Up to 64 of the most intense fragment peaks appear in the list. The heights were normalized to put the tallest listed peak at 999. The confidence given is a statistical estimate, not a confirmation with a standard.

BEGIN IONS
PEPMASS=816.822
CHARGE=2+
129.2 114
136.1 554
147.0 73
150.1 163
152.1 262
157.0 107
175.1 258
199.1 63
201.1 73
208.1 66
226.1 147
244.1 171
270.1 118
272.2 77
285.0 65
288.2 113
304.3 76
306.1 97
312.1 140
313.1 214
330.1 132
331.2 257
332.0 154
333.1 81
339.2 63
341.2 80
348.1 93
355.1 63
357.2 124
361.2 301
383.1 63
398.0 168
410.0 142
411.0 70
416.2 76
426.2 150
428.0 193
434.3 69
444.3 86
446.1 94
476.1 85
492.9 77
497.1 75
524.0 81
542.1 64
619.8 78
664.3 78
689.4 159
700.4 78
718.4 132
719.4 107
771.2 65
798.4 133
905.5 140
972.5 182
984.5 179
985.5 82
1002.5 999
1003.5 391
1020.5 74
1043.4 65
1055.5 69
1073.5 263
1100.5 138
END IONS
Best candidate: SSSSLAPSEGSS(ph)DGER (50%); alternatively SSSSLAPSEGS(ph)SDGER (45%)
Observed mass: 1631.629 Da
Assignments (best match):
m/z 147.0: a2
m/z 157.0: b2-18 or y1-18
m/z 175.1: b2 or y1
m/z 244.1: b3-18
m/z 304.3: y2
m/z 331.2: b4-18
m/z 361.2: y3
m/z 434.3: a5
m/z 444.3: b5-18
m/z 476.1: y4
m/z 689.4: y7-98
m/z 905.5: y9-98
m/z 972.5: b11-18
m/z 1002.5: y10-98
m/z 1073.5: y11-98
m/z 1100.5: y10

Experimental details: Organism(s): Mus musculus. Acquisition instrument: Orbitrap Fusion Lumos. Fragments were measured at unit resolution, so match them within 0.5 m/z.